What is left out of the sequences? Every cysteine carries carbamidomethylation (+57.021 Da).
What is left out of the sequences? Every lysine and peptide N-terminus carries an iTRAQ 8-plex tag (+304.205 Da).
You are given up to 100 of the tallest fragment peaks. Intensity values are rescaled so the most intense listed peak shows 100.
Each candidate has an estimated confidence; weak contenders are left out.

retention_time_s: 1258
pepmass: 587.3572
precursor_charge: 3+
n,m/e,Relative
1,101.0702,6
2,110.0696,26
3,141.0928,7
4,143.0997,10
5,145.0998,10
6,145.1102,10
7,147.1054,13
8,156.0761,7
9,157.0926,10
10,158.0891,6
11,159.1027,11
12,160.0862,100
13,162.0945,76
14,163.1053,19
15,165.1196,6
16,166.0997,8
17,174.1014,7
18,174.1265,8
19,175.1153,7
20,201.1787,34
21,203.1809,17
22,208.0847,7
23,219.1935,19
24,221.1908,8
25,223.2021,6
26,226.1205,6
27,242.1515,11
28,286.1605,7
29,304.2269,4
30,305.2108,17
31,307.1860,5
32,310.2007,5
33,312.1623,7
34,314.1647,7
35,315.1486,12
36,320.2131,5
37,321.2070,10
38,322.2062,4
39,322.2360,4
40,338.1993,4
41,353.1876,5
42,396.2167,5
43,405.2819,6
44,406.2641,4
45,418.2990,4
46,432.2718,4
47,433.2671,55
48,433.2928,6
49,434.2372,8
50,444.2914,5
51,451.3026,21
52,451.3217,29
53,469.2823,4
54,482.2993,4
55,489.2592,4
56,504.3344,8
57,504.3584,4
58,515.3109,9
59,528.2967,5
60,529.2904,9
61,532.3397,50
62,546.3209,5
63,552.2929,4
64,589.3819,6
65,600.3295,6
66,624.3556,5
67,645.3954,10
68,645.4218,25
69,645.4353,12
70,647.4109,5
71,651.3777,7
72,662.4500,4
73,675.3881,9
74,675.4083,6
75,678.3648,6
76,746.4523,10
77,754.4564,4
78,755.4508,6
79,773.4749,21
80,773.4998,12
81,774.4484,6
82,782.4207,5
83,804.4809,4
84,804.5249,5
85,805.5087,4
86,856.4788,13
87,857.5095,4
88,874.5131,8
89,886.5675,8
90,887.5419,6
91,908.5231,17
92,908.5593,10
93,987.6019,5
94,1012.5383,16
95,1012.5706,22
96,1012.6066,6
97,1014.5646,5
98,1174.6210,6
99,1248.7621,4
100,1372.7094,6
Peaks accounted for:
451.3217 → y1 +K
675.4083 → y3 +SH
746.4523 → y4 +A
874.5131 → y5 +Q
987.6019 → y6 +L
433.2671 → b1 +Q
532.3397 → b2 +V
645.4218 → b3 +L
773.4749 → b4 +Q
886.5675 → b5 +L
856.4788 → y5-H2O
515.3109 → b2-NH3
405.2819 → a1
101.0702 → Q immonium
110.0696 → H immonium
305.2108 → intact tag
Candidate peptides:
* QVLQLQASHK (0.99)
Modifications: only the fixed ones
Calculated monoisotopic mass: 1759.0566 Da
Intensity explained: 26%
Bond coverage: 8 of 9
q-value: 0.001
Measured neutral mass: 1759.050 Da

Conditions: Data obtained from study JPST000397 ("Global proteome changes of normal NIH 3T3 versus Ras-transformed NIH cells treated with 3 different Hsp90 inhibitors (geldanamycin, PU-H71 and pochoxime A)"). Species sampled: Mus musculus. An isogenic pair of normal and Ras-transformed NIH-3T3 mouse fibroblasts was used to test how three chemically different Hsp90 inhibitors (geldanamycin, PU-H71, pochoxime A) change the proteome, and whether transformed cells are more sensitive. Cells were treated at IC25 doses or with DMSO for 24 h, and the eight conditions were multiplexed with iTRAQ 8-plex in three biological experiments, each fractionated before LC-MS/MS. Experimental condition: material: cultured fibroblast cells; time: 24 h treatment; medium: DMEM with 10% fetal bovine serum; mixed in run: normal NIH-3T3 and Ras-transformed NIH-3T3 cells treated with vehicle (DMSO), geldanamycin, PU-H71 or pochoxime A. Digestion of the proteins employed trypsin. The measurements were made on TripleTOF 5600.